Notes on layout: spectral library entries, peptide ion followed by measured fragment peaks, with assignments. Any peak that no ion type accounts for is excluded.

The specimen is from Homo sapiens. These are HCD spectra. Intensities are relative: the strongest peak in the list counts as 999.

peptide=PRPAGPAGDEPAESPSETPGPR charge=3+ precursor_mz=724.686
141.102	92 "PA-CO internal"
169.098	119 "PA internal"
185.093	33 "SP internal"
254.161	157 "b2"
298.141	112 "EPA internal"
385.174	101 "PAES internal"
410.210	217 "b9 2+"
420.715	259 "y8 2+"
426.247	239 "y4"
455.226	34 "y9-H2O 2+"
464.231	46 "y9 2+"
474.732	174 "b10 2+"
523.256	146 "b11 2+"
527.295	146 "y5"
558.777	126 "b12 2+"
603.793	52 "y12-H2O 2+"
612.799	211 "y12 2+"
623.300	181 "b13 2+"
647.363	91 "b7"
666.820	172 "b14 2+"
704.385	33 "b8"
743.371	174 "y7"
819.410	302 "b9"
840.423	999 "y8"
927.454	394 "y9"
930.436	32 "b10-H2O"
931.426	45 "b10-NH3"
948.457	639 "b10"
1056.501	233 "y10"
1116.544	86 "b12"
1127.531	124 "y11"
1224.587	115 "y12"
1245.591	87 "b13"
1314.603	33 "b14-H2O"
Probability correct: 99%

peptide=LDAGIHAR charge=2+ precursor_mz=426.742
110.072	201 "H immonium"
175.120	327 "y1"
201.125	329 "a2"
229.120	465 "b2"
244.095	45 "DAG internal"
246.158	175 "y2"
248.654	38 "y4 2+"
277.165	102 "y5 2+"
300.159	35 "b3"
312.685	419 "y6 2+"
357.178	48 "b4"
361.198	42 "y7-H2O 2+"
366.193	62 "y3-NH3"
370.200	180 "y7 2+"
383.218	596 "y3"
496.304	144 "y4"
553.326	548 "y5"
607.332	119 "y6-NH3"
624.363	999 "y6"
721.379	34 "y7-H2O"
722.366	62 "y7-NH3"
739.392	917 "y7"
Probability correct: 99%

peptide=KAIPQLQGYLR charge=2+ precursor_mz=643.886
101.108	43 "a1"
175.120	65 "y1"
182.129	54 "b2-H2O"
183.114	39 "b2-NH3"
200.140	82 "b2"
226.120	38 "PQ internal"
285.230	66 "a3"
288.204	14 "y2"
295.214	133 "b3-H2O"
296.198	36 "b3-NH3"
313.224	254 "b3"
479.265	29 "y8-NH3 2+"
487.777	191 "y8 2+"
508.289	33 "y4"
544.322	48 "y9 2+"
749.434	58 "y6"
877.486	55 "y7"
957.520	27 "y8-NH3"
974.545	999 "y8"
1158.669	90 "y10"
Probability correct: 99%

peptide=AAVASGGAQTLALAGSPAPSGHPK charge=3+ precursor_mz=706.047
115.087	175 "a2"
143.082	308 "b2"
143.119	154 "AV-CO internal"
159.077	127 "AS internal"
169.098	111 "PA internal"
171.114	162 "AV internal"
212.104	119 "QT-H2O internal"
230.115	182 "QT internal"
242.151	719 "b3"
244.167	229 "y2"
301.151	114 "AQT internal"
313.188	163 "b4"
379.173	115 "PSGH internal"
395.714	102 "y8 2+"
547.263	169 "PAPSGH internal"
622.334	649 "y6"
693.372	101 "y7"
790.423	978 "y8"
877.452	258 "y9"
902.473	186 "y20 2+"
916.469	93 "y10-H2O"
934.477	999 "y10"
937.993	166 "y21 2+"
938.488	212 "y21 2+ isotope"
998.533	129 "b12"
1005.515	722 "y11"
1118.599	439 "y12"
1189.641	420 "y13"
Probability correct: 98%

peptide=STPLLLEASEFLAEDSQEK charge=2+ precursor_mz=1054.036
147.114	62 "y1"
183.151	252 "PL-CO internal"
211.146	390 "PL internal"
258.148	76 "a3"
268.132	103 "b3-H2O"
276.159	89 "y2"
324.232	341 "PLL internal"
371.233	66 "a4"
381.217	194 "b4-H2O"
386.209	68 "y3-H2O"
387.193	50 "y3-NH3"
399.228	132 "b4"
404.219	75 "y3"
437.317	160 "PLLL internal"
491.251	480 "y4"
494.303	407 "b5-H2O"
512.312	144 "b5"
566.363	196 "PLLLE internal"
606.280	481 "y5"
607.389	204 "b6-H2O"
625.400	87 "b6"
637.400	159 "PLLLEA internal"
717.313	91 "y6-H2O"
735.323	553 "y6"
736.434	144 "b7-H2O"
754.448	79 "b7"
806.361	999 "y7"
807.477	125 "b8-H2O"
825.480	98 "b8"
894.502	60 "b9-H2O"
919.447	458 "y8"
960.001	94 "y17 2+"
1023.549	81 "b10-H2O"
1066.516	581 "y9"
1170.619	74 "b11-H2O"
1188.635	57 "b11"
1195.559	249 "y10"
1264.583	48 "y11-H2O"
1282.595	571 "y11"
1353.633	418 "y12"
1482.675	321 "y13"
1595.762	174 "y14"
Probability correct: 99%